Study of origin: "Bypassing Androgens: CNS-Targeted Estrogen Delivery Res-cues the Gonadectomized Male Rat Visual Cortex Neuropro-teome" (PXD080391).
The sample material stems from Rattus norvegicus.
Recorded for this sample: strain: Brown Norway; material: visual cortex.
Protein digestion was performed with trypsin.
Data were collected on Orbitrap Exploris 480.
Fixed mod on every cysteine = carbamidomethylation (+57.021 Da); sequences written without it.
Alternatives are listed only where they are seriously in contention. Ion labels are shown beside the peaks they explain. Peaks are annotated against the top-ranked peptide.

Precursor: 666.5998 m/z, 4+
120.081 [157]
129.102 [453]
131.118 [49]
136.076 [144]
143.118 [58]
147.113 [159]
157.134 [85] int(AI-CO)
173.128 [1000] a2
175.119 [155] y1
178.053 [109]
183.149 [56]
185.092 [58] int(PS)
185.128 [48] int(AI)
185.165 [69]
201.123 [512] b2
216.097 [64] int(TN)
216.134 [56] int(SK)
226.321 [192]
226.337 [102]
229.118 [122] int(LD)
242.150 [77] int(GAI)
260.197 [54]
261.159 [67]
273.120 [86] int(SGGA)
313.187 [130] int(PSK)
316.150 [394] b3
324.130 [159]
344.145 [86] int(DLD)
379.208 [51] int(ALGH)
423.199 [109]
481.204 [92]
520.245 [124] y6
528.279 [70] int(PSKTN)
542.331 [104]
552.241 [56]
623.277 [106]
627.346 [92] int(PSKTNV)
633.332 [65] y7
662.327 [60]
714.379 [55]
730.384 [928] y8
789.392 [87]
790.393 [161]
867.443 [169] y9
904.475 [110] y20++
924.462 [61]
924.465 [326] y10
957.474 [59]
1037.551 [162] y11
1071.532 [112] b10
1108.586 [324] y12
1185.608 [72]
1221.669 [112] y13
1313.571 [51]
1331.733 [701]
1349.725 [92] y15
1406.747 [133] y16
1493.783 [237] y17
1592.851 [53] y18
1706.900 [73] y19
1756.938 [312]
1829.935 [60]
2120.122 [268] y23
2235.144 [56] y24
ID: SLDLDPSKTNVSGGAIALGHPLGGSGSR (prob. 99%)
Modified residues: none
Calculated mass: 2662.3675 Da
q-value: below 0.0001
Protein's organism: Rattus norvegicus
Precursor neutral mass: 2662.370 Da